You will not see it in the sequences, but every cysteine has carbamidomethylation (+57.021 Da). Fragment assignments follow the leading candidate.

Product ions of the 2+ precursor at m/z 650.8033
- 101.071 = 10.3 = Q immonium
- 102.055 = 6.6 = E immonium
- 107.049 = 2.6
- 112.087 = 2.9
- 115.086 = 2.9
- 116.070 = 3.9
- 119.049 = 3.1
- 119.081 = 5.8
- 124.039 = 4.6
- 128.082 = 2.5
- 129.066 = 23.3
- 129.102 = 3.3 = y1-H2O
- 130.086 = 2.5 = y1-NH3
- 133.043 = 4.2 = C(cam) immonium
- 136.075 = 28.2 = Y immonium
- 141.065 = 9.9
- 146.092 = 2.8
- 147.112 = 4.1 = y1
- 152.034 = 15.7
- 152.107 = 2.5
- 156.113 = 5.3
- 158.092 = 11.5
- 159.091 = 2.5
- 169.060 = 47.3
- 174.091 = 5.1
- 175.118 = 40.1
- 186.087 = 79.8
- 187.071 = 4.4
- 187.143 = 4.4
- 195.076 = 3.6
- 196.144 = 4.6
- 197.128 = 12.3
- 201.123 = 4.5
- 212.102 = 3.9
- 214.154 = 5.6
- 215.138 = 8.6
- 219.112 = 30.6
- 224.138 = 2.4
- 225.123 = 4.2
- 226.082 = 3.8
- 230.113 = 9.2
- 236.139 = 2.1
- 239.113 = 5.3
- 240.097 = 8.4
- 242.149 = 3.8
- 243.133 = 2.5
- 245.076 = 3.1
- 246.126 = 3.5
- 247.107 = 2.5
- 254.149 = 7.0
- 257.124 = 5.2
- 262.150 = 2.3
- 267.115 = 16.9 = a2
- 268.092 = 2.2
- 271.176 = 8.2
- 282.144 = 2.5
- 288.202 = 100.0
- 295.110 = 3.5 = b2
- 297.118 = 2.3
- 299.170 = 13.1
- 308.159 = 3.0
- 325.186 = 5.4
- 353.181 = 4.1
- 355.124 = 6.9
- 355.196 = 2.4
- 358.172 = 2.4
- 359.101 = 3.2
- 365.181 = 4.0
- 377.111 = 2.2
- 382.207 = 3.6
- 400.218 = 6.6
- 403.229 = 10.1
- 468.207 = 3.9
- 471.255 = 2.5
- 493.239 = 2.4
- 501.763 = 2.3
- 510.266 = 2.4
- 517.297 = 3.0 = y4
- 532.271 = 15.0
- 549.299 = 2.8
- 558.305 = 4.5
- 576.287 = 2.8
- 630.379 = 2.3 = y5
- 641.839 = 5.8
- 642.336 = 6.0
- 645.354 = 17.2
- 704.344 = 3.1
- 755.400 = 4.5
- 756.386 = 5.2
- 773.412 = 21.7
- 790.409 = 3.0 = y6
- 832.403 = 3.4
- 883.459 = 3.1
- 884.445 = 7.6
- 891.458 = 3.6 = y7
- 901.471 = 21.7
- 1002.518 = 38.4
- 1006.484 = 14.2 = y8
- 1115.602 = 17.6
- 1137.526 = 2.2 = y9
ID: YMDTCIEQLK (good)
Theoretical neutral mass: 1299.5839 Da
Mass error: +6.3 ppm
Explained intensity: 12%
Backbone bonds with an ion: 7 of 9
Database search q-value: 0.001
From protein: ATP synthase subunit b (Bma-asb-1, A0A0H5S422)
Position in protein: 305-314
Organism: Brugia malayi
Another precursor seems to contribute: GQLTQQIEDIR (2+, m/z 650.85): y1 (175.12), b2 (186.09), y2 (288.20), b3 (299.17), b4 (400.22), y3 (403.23), y4 (532.27), y5 (645.35), y6 (773.41), y7 (901.47), y8 (1002.52), y9 (1115.60)

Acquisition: Taxon: Brugia malayi. Recorded for this sample: material: microfilariae; time: microfilariae; treatment: PNGase F deglycosylation in 18O water; extract: total tryptic peptides (no enrichment). Proteins were cut into peptides with trypsin. Which instrument and fragmentation? Q Exactive and HCD.